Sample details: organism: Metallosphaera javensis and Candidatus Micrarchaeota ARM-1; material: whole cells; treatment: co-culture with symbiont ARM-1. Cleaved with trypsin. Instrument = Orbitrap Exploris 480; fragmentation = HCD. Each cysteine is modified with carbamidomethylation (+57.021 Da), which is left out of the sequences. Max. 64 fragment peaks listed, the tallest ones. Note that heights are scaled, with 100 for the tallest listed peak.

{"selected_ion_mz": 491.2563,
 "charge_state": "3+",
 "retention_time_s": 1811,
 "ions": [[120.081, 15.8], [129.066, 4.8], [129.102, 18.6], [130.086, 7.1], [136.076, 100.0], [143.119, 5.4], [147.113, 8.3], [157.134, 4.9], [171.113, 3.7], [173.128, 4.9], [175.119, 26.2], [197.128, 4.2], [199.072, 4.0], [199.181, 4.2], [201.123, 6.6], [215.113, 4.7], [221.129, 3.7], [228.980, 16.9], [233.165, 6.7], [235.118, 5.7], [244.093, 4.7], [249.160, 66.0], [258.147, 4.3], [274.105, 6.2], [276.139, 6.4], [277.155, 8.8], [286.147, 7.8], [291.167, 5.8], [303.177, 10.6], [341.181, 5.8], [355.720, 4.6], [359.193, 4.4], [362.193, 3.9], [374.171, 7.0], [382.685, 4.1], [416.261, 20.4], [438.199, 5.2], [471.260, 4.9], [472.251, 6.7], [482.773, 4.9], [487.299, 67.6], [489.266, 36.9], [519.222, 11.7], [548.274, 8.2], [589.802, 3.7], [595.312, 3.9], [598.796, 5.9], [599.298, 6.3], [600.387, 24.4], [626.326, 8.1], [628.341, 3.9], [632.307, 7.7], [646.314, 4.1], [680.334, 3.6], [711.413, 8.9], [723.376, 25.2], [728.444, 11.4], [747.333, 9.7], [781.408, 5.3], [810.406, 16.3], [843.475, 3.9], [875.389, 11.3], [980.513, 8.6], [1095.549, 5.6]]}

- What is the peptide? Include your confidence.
  YLTNGLSPHPTGSK, almost certain

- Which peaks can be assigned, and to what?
  129.102	y1-H2O
130.086	y1-NH3
136.076	Y immonium
143.119	GL-CO internal
147.113	y1
171.113	GL internal
173.128	LS-CO internal
201.123	LS internal
235.118	PH internal
249.160	a2
258.147	GLS internal
277.155	b2
291.167	y3
362.193	y7++
471.260	y5-H2O
489.266	y5
626.326	y6
723.376	y7
810.406	y8
980.513	y10

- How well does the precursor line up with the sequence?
  The m/z calculates to 491.2562, so the error is +0.3 ppm.

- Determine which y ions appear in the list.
  y1, y3, y5, y6, y7, y8 and y10.